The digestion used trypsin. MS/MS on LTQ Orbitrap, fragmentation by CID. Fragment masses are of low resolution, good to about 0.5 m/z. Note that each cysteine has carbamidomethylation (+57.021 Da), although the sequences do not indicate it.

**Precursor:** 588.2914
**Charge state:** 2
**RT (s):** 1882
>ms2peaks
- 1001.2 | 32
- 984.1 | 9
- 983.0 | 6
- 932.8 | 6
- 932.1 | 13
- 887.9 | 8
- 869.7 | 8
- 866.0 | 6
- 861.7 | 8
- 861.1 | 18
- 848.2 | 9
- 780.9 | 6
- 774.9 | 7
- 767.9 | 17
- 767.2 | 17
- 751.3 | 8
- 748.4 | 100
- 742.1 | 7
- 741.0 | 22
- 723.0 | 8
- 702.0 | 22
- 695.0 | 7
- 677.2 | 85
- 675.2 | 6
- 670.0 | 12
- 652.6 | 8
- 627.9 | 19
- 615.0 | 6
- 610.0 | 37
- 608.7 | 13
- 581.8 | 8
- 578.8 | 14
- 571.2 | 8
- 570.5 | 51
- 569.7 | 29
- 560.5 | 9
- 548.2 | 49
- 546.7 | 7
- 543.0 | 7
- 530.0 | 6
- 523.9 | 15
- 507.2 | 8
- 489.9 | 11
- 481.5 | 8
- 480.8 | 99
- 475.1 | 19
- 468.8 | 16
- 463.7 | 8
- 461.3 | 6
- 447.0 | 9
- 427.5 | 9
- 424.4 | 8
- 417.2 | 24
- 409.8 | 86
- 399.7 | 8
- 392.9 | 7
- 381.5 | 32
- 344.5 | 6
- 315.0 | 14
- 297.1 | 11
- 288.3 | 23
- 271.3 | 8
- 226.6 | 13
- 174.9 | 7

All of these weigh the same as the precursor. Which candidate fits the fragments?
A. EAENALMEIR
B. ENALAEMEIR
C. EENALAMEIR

B, that is, ENALAEMEIR. A count of matched b and y ions gives 8 for A, 13 for B and 8 for C.

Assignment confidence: 99%
Interpreted peaks: y(1) at 174.9; y(2) at 288.3; b(3)-H2O at 297.1; b(3) at 315.0; y(3) at 417.2; y(9)++ at 523.9; y(4)-H2O at 530.0; y(4) at 548.2; y(5) at 677.2; y(6) at 748.4; b(9) at 1001.2